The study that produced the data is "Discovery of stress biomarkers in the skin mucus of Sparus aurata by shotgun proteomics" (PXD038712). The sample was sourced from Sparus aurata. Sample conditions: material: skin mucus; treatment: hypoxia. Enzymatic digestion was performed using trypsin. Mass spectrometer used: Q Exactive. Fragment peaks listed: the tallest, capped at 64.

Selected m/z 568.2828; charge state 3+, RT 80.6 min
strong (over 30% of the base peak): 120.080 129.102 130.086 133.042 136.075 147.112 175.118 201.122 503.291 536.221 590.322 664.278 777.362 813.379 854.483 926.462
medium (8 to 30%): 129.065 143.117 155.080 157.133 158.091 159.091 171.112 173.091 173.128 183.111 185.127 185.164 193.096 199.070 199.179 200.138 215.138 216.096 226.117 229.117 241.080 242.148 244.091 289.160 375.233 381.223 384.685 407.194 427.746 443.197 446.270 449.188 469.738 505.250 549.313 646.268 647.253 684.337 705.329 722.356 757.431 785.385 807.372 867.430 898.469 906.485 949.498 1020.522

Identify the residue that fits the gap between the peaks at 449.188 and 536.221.
Difference 87.033, in line with serine (S) (residue mass 87.032).

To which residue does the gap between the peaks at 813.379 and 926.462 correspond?
Delta = 113.083; match: leucine or isoleucine (L/I) (residue mass 113.084).

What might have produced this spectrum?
{"GNRDIQELLQSC[Carbamidomethyl]GGR": "99%"}

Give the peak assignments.
133.04 (imm(C(cam))); 158.09 (y1-NH3); 175.12 (y1); 289.16 (y3); 407.19 (b7 2+); 443.20 (b4); 449.19 (y4); 536.22 (y5); 646.27 (y6-H2O); 647.25 (y6-NH3); 664.28 (y6); 684.34 (b6); 777.36 (y7); 785.39 (a7); 813.38 (b7); 898.47 (a8); 926.46 (b8)

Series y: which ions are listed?
y1, y3, y4, y5, y6 and y7.

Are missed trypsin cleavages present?
1 (after R3).